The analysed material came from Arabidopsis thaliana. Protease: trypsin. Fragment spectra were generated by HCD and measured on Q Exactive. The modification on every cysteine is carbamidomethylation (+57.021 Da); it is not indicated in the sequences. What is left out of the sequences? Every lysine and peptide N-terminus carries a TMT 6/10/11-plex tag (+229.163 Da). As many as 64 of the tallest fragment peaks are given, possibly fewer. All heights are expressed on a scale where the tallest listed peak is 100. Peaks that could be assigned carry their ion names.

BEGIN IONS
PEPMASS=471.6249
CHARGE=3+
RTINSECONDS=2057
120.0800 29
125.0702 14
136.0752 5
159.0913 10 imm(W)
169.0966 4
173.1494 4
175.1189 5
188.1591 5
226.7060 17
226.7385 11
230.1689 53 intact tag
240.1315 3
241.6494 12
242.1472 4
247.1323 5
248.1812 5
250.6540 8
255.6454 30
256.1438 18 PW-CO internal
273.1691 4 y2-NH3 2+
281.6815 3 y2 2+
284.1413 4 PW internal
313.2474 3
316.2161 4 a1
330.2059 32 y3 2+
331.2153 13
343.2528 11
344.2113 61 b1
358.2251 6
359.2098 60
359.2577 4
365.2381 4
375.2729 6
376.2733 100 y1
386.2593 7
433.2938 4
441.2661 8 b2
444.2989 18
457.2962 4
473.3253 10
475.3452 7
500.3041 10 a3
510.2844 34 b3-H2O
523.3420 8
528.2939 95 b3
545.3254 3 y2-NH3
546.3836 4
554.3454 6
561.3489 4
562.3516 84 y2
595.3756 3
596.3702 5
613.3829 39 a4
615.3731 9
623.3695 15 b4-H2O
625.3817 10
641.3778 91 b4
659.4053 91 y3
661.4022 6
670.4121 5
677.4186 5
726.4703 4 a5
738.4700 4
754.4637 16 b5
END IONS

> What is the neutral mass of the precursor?
The calculation (m/z − 1.00728) × 3 returns 1411.853 Da.

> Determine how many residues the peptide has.
8 residues in total.

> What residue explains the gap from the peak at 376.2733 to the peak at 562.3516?
The difference is 186.0783, which corresponds to tryptophan (W), residue mass 186.0793.

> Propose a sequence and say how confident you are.
NPSLLPWK [0.99]

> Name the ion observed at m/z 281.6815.
Identity of m/z 281.6815: y2 2+ - the last 2 residues (WK), charge 2+.